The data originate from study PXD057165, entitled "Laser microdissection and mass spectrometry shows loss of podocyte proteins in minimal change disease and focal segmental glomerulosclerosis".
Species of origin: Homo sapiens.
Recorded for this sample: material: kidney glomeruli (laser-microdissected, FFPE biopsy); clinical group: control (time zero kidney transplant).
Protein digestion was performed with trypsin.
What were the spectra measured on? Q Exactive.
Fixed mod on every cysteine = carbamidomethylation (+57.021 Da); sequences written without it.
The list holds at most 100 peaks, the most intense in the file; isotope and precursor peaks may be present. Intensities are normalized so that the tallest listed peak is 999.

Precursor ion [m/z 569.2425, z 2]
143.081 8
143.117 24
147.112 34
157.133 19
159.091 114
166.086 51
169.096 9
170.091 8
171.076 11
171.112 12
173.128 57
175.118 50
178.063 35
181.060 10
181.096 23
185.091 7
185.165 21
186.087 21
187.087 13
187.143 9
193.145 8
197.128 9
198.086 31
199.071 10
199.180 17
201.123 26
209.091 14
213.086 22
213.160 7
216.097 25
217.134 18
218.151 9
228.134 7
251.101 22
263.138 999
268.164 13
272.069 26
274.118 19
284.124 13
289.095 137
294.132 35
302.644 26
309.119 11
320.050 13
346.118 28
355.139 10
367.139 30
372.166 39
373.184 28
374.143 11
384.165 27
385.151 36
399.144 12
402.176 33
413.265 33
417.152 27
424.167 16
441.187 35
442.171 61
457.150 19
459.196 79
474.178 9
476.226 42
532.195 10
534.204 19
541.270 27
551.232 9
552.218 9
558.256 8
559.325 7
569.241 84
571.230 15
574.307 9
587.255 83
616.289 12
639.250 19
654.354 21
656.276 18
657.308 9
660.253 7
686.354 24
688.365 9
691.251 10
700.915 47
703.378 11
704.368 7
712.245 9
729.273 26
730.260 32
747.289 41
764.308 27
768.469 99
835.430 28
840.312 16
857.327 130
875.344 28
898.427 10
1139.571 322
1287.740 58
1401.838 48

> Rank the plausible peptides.
QSWGQCQPF
Est. probability: 0.99

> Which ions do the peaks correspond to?
159.091 -> immonium W, 166.086 -> y1, 186.087 -> int. GQ, 198.086 -> b2-H2O, 199.071 -> b2-NH3, 216.097 -> b2, 263.138 -> y2, 274.118 -> int. SW, 289.095 -> int. QC, 346.118 -> int. GQC, 372.166 -> int. WGQ, 373.184 -> y3-H2O, 384.165 -> b3-H2O, 385.151 -> b3-NH3, 402.176 -> b3, 417.152 -> int. QCQ, 441.187 -> b4-H2O, 442.171 -> b4-NH3, 459.196 -> b4, 474.178 -> int. GQCQ, 532.195 -> int. WGQC, 534.204 -> y4-NH3, 551.232 -> y4, 569.241 -> precursor²⁺, 587.255 -> b5, 729.273 -> b6-H2O, 730.260 -> b6-NH3, 747.289 -> b6, 857.327 -> b7-H2O, 875.344 -> b7

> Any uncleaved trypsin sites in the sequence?
It has none.

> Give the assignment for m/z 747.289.
That peak, m/z 747.289, is b6: the first 6 residues (QSWGQC), charge 1+.

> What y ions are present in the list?
y1, y2 and y4.